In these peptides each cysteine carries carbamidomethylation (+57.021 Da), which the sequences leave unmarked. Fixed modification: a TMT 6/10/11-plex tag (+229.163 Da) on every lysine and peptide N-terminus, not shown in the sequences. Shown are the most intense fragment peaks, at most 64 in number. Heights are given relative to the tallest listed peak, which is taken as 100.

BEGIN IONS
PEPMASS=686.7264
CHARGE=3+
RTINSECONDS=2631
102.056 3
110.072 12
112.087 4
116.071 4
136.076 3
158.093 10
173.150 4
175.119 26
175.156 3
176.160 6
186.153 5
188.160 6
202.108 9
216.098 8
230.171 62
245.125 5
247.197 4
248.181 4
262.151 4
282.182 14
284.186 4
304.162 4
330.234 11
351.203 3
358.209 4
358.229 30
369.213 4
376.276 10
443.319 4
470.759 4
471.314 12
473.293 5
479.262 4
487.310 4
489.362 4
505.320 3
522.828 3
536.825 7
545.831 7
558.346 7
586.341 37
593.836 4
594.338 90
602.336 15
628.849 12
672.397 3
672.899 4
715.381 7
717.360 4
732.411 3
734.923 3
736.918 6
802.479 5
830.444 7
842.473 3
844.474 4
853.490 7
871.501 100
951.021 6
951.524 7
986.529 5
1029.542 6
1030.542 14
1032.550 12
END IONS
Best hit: QLDEKDS(-18.01)LVSQLSR, high, 90%
Modified residues: dehydration on S7
Bonds covered: 11 of 13
Protein: Myosin-1 (Myh1, Q5SX40)
Location: 1297-1310
Order not fixed by the main ion series: L8-V9, S10-Q11
Annotation:
| m/z | ion |
|---|---|
| 175.119 | y1 |
| 262.151 | y2 |
| 802.479 | y7 |
| 871.501 | y8 |
| 986.529 | y9 |
| 672.397 | y10++ |
| 736.918 | y11++ |
| 358.229 | b1 |
| 471.314 | b2 |
| 586.341 | b3 |
| 715.381 | b4 |
| 536.825 | b5++ |
| 594.338 | b6++ |
| 628.849 | b7++ |
| 734.923 | b9++ |
| 842.473 | b11++ |
| 158.093 | y1-NH3 |
| 245.125 | y2-NH3 |
| 358.209 | y3-NH3 |
| 853.490 | y8-H2O |
| 330.234 | a1 |
| 443.319 | a2 |
| 558.346 | a3 |
| 216.098 | internal SQ |
| 282.182 | internal S(-18.01)LV |
| 369.213 | internal S(-18.01)LVS |
| 473.293 | internal KD |
| 487.310 | internal EK |
| 602.336 | internal DEK |
| 717.360 | internal DEKD |
| 102.056 | imm E |
| 112.087 | imm R-NH3 |
| 230.171 | cleaved tag |
| 672.899 | y10++ 13C |

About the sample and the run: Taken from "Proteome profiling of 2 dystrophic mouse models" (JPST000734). The specimen is from Mus musculus. Experimental condition: strain: C57BL/6 background; material: tibialis anterior muscle; health: mixed: healthy and Duchenne muscular dystrophy models; multiplexed genotypes: wild type, mdx, mdx52 (3 mice each); fraction: IEF fraction 43. Protease: trypsin. The instrument in this experiment was Q Exactive; ions were fragmented by HCD.